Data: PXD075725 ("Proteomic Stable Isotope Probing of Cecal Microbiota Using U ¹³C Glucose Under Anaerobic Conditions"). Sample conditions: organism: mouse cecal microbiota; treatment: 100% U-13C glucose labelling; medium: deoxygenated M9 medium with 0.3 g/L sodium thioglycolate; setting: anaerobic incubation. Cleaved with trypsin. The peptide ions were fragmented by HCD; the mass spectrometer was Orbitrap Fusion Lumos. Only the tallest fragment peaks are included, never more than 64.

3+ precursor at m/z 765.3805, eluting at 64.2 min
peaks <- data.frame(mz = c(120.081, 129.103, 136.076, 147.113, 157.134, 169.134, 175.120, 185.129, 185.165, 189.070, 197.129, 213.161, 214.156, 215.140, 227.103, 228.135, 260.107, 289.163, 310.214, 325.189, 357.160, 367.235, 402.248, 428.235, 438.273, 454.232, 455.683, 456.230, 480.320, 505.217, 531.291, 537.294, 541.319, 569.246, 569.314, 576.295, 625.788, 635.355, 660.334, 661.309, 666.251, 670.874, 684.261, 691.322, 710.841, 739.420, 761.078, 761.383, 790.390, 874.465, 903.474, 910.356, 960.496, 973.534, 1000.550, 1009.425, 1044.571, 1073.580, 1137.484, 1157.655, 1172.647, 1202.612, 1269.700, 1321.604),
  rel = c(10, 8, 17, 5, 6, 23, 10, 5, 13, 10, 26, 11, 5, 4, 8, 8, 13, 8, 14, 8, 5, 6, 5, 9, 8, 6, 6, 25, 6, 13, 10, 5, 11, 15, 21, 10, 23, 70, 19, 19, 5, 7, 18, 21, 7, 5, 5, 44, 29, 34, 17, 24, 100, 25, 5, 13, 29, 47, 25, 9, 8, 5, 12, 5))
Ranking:
1. HEGDTGSPEVQIAVLTEEINR [99%]
Mods: none
Elemental formula: C96H156N28O37
Precursor error: +0.5 ppm
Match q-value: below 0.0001
Fragment annotation: y6 761.383, y7 874.465, y9 1044.571, y8 973.534, b11 1137.484, b9 910.356, b12^2 625.788, y5 660.334, b13^2 661.309, b7 684.261, b11^2 569.246, b10^2 505.217, b10 1009.425, y4 531.291, y1 175.120, y10 1157.655, y2 289.163, b14^2 710.841, int(PEVQ) 454.232, b9^2 455.683, b13 1321.604, y3 402.248, b7-18 666.251